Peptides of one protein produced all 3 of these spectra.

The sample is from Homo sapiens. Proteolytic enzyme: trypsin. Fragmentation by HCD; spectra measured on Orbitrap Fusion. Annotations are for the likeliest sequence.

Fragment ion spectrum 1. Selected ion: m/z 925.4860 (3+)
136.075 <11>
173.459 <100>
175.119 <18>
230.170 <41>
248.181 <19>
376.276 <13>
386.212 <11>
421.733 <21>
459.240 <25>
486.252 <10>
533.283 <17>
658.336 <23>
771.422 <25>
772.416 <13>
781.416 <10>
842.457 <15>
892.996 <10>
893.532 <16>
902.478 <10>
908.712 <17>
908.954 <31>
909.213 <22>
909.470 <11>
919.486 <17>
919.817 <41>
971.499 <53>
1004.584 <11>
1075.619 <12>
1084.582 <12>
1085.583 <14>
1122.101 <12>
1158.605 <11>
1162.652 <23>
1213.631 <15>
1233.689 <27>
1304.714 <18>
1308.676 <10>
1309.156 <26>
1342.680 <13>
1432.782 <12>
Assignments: 175.119 = y1, 533.283 = y4, 1004.584 = y6, 1075.619 = y7, 1162.652 = y8, 1233.689 = y9, 1432.782 = y11, 781.416 = y12^2+, 902.478 = y14^2+, 1158.605 = y20^2+, 459.240 = b2, 658.336 = b5, 771.422 = b6, 842.457 = b7, 971.499 = b8, 1084.582 = b9, 1213.631 = b10, 1342.680 = b11, 772.416 = y12-H2O^2+, 1085.583 = y18-H2O^2+, 919.486 = precursor-H2O^3+, 919.817 = precursor-NH3^3+, 230.170 = intact tag
Call: [TMT6plex]-NDGAALAELEEQAASANK[TMT6plex]PNFR
Assignment confidence: 0.99

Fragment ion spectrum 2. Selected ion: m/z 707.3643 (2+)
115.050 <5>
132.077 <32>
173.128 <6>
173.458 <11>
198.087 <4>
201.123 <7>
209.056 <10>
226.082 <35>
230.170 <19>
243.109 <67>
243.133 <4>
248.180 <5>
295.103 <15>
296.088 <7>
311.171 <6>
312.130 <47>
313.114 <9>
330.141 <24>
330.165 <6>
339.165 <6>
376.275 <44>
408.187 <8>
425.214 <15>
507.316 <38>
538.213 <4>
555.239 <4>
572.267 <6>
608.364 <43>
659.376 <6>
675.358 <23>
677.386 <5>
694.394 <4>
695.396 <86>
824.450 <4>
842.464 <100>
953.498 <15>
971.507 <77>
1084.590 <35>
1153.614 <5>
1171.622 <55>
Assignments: 376.275 = y1, 507.316 = y2, 608.364 = y3, 695.396 = y4, 842.464 = y5, 971.507 = y6, 1084.590 = y7, 1171.622 = y8, 243.109 = b2, 330.141 = b3, 572.267 = b5, 677.386 = y4-H2O, 824.450 = y5-H2O, 953.498 = y6-H2O, 1153.614 = y8-H2O, 226.082 = b2-NH3, 312.130 = b3-H2O, 313.114 = b3-NH3, 425.214 = b4-H2O, 555.239 = b5-NH3, 173.128 = internal SL-CO, 201.123 = internal SL, 243.133 = internal LE, 330.165 = internal SLE, 230.170 = intact tag
Call: NQSLEFSTMK[TMT6plex]
Assignment confidence: 0.99

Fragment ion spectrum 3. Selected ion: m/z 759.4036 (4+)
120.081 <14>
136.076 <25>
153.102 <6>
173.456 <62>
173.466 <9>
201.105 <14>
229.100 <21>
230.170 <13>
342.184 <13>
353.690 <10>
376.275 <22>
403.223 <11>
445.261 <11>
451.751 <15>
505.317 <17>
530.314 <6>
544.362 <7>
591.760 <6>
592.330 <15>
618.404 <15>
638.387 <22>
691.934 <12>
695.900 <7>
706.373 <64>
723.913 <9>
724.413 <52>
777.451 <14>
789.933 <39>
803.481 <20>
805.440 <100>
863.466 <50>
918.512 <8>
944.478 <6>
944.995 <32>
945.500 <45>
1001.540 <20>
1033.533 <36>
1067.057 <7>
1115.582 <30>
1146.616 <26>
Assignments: 376.275 = y1, 505.317 = y2, 618.404 = y3, 803.481 = y5, 918.512 = y6, 638.387 = y7^2+, 695.900 = y8^2+, 724.413 = y9^2+, 789.933 = y10^2+, 863.466 = y11^2+, 944.995 = y12^2+, 1001.540 = y13^2+, 1067.057 = y14^2+, 1115.582 = y15^2+, 445.261 = b2, 592.330 = b3, 706.373 = b4, 805.440 = b5, 1033.533 = b7, 1146.616 = b8, 777.451 = a5, 201.105 = internal PM-CO, 229.100 = internal PM, 342.184 = internal PML, 530.314 = internal GDK[TMT6plex], 120.081 = imm. F, 136.076 = imm. Y, 230.170 = intact tag, 945.500 = y12^2+ iso1
Call: [TMT6plex]-SQFNVPMLYFMGDK[TMT6plex]DGQLEK[TMT6plex]
Assignment confidence: 0.99

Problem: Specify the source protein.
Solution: A-kinase anchor protein 4 (AKAP4, Q5JQC9).

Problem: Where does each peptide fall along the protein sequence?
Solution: NQSLEFSTMK (462-471), NDGAALAELEEQAASANKPNFR (716-737), SQFNVPMLYFMGDKDGQLEK (784-803).

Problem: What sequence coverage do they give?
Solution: 52 of 854 residues, which is 6%.